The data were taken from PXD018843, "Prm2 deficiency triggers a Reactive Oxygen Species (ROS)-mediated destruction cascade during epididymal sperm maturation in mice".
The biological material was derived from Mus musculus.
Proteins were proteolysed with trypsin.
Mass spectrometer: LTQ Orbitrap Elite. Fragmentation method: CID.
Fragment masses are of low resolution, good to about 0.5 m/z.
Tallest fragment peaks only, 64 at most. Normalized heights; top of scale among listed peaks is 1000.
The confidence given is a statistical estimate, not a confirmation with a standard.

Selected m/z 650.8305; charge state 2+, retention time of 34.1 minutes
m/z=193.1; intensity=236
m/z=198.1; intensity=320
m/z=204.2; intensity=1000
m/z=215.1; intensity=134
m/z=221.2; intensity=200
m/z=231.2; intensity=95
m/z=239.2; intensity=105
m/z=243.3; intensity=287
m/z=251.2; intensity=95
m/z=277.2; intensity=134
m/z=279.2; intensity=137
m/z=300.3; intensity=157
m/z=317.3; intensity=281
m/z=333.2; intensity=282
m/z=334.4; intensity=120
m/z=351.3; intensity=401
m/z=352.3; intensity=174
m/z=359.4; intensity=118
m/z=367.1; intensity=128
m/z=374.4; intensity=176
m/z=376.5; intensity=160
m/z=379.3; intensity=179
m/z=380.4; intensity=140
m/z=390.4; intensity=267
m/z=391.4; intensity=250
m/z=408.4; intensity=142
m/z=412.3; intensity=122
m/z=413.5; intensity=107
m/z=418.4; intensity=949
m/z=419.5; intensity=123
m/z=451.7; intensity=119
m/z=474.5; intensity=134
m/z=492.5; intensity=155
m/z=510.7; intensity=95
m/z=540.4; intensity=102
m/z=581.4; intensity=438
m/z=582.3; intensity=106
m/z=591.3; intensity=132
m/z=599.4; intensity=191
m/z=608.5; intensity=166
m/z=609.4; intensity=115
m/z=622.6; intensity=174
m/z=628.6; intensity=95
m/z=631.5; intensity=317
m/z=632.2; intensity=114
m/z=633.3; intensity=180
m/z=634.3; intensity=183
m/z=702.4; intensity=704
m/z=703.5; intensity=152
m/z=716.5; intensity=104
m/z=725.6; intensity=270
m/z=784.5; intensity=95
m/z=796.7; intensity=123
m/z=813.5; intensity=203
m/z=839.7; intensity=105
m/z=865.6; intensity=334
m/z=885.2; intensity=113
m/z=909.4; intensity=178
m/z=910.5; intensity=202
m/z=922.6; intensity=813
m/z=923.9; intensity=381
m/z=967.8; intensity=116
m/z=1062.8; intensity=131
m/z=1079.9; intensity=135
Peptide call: GTGYGYANVTIGK [high, 99%]
PTMs: none
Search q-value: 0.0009
Residues whose order the peaks leave open: T2-Y4, G12-K13
Fragment annotation:
m/z=193.1; intensity=236; id=none
m/z=198.1; intensity=320; id=b3-H2O
m/z=204.2; intensity=1000; id=y2
m/z=215.1; intensity=134; id=none
m/z=221.2; intensity=200; id=none
m/z=231.2; intensity=95; id=none
m/z=239.2; intensity=105; id=none
m/z=243.3; intensity=287; id=none
m/z=251.2; intensity=95; id=none
m/z=277.2; intensity=134; id=none
m/z=279.2; intensity=137; id=none
m/z=300.3; intensity=157; id=y3-NH3
m/z=317.3; intensity=281; id=y3
m/z=333.2; intensity=282; id=none
m/z=334.4; intensity=120; id=none
m/z=351.3; intensity=401; id=a4
m/z=352.3; intensity=174; id=none
m/z=359.4; intensity=118; id=none
m/z=367.1; intensity=128; id=none
m/z=374.4; intensity=176; id=none
m/z=376.5; intensity=160; id=none
m/z=379.3; intensity=179; id=b4
m/z=380.4; intensity=140; id=none
m/z=390.4; intensity=267; id=none
m/z=391.4; intensity=250; id=none
m/z=408.4; intensity=142; id=none
m/z=412.3; intensity=122; id=none
m/z=413.5; intensity=107; id=none
m/z=418.4; intensity=949; id=y4
m/z=419.5; intensity=123; id=y4+i
m/z=451.7; intensity=119; id=none
m/z=474.5; intensity=134; id=none
m/z=492.5; intensity=155; id=none
m/z=510.7; intensity=95; id=none
m/z=540.4; intensity=102; id=none
m/z=581.4; intensity=438; id=b6-H2O
m/z=582.3; intensity=106; id=b6-H2O+i
m/z=591.3; intensity=132; id=none
m/z=599.4; intensity=191; id=b6
m/z=608.5; intensity=166; id=none
m/z=609.4; intensity=115; id=none
m/z=622.6; intensity=174; id=y12^2
m/z=628.6; intensity=95; id=none
m/z=631.5; intensity=317; id=y6
m/z=632.2; intensity=114; id=none
m/z=633.3; intensity=180; id=none
m/z=634.3; intensity=183; id=none
m/z=702.4; intensity=704; id=y7
m/z=703.5; intensity=152; id=y7+i
m/z=716.5; intensity=104; id=none
m/z=725.6; intensity=270; id=none
m/z=784.5; intensity=95; id=b8
m/z=796.7; intensity=123; id=none
m/z=813.5; intensity=203; id=none
m/z=839.7; intensity=105; id=none
m/z=865.6; intensity=334; id=y8
m/z=885.2; intensity=113; id=none
m/z=909.4; intensity=178; id=none
m/z=910.5; intensity=202; id=none
m/z=922.6; intensity=813; id=y9
m/z=923.9; intensity=381; id=none
m/z=967.8; intensity=116; id=none
m/z=1062.8; intensity=131; id=none
m/z=1079.9; intensity=135; id=none